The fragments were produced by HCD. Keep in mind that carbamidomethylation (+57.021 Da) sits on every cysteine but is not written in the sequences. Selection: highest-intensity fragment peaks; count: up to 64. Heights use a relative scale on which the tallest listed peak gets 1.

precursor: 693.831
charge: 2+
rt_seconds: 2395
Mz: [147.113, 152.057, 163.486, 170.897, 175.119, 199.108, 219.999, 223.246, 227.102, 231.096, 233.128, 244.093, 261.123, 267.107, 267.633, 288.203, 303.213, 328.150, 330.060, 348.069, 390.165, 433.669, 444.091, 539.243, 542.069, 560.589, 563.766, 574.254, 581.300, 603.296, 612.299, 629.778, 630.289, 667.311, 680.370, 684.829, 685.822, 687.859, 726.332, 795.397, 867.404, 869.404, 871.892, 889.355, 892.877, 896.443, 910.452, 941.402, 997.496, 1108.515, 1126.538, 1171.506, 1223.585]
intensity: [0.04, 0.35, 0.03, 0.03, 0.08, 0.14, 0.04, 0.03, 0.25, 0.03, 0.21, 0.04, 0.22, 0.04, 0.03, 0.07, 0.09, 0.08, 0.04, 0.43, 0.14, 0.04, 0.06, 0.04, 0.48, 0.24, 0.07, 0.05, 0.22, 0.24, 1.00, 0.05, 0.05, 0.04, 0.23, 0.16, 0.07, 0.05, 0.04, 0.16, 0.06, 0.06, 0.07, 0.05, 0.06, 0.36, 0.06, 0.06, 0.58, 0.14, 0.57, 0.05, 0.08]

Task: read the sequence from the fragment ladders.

Precursor m/z 693.831 at 2+ works out to 1385.647 Da neutral mass.

y ions read from the C-terminal end; the starting point is water plus a proton (19.018):
y1 147.113: +128.095 = K
y2 303.213: +156.100 = R
y4 581.300: +278.087 = a gap that may be D + Y, or M + M(+15.99) (this step gives no order)
y5 680.370: +99.070 = V
y6 795.397: +115.027 = D
y7 896.443: +101.046 = T
y8 997.496: +101.053 = T
y9 1126.538: +129.042 = E
y10 1223.585: +97.047 = P
What is left from the last y ion to MH+: 163.07 = Y

b series, read from the N-terminus, starting from a proton (1.007):
b2 261.123: +260.116 = a gap that may be L/I + M(+15.99), or P + Y (this step gives no order)
b3 390.165: +129.042 = E

Combined: YPETTDV(278.087 Da)RK. These steps give only the mass of each gap.

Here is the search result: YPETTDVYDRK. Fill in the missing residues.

YD weighs 278.090, for the gap of 278.087.
The peptide's calculated mass is 1385.646 Da.

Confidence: secure, 99%
Annotation: 612.299 [y10++] | 997.496 [y8+] | 1126.538 [y9+] | 896.443 [y7+] | 227.102 [int. PE] | 603.296 [y10-H2O++] | 680.370 [y5+] | 261.123 [b2+] | 581.300 [y4+] | 233.128 [a2+] | 684.829 [precursor-H2O++] | 795.397 [y6+] | 199.108 [int. PE-CO] | 390.165 [b3+] | 1108.515 [y9-H2O+] | 303.213 [y2+] | 328.150 [int. PET] | 1223.585 [y10+] | 563.766 [y9++] | 574.254 [b5-H2O+] | 147.113 [y1+] | 231.096 [int. ET]